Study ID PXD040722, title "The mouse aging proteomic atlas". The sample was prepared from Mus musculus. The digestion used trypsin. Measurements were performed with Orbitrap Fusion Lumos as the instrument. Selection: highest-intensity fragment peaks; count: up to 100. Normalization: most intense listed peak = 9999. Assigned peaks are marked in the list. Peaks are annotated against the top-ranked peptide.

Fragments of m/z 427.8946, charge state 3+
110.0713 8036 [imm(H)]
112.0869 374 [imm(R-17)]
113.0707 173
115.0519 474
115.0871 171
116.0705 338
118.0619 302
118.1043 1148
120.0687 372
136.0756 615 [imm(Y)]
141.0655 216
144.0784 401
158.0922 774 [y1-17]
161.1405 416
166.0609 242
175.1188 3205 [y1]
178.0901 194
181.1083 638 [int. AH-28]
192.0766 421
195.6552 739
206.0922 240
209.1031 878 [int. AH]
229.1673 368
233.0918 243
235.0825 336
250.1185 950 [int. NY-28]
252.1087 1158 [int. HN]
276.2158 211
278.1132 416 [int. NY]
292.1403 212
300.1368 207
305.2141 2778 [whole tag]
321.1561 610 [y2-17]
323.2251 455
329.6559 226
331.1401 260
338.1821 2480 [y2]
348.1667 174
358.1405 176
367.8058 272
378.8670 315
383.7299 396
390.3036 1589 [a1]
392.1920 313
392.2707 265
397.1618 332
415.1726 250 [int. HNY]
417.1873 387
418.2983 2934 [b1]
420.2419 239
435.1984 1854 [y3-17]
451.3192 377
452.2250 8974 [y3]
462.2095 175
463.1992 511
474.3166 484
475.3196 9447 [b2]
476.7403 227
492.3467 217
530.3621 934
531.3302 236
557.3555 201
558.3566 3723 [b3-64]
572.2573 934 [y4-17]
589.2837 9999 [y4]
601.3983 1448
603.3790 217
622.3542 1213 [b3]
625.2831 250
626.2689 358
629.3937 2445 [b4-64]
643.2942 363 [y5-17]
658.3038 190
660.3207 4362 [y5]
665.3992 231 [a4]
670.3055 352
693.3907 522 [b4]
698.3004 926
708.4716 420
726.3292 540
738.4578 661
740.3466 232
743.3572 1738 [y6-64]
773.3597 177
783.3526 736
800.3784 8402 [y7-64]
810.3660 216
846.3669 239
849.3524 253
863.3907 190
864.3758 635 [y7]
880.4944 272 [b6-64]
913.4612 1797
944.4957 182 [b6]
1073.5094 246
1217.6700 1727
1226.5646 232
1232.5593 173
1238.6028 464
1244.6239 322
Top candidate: (tmtpro)-LGM(ox)AHNYR
Est. probability: 0.99
Mods: a TMTpro tag on the N-terminus and oxidation on M3
Formula: C49[13C]7H89N15[15N]2O15S
Calculated monoisotopic mass: 1280.6620 Da
Precursor error: -0.0 ppm
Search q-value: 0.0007
Protein match: Alpha-aminoadipic semialdehyde synthase, mitochondrial (Aass, Q99K67)
Taxon: Mus musculus
Specificity: one end was not made by the enzyme
Residues the ladder does not order: none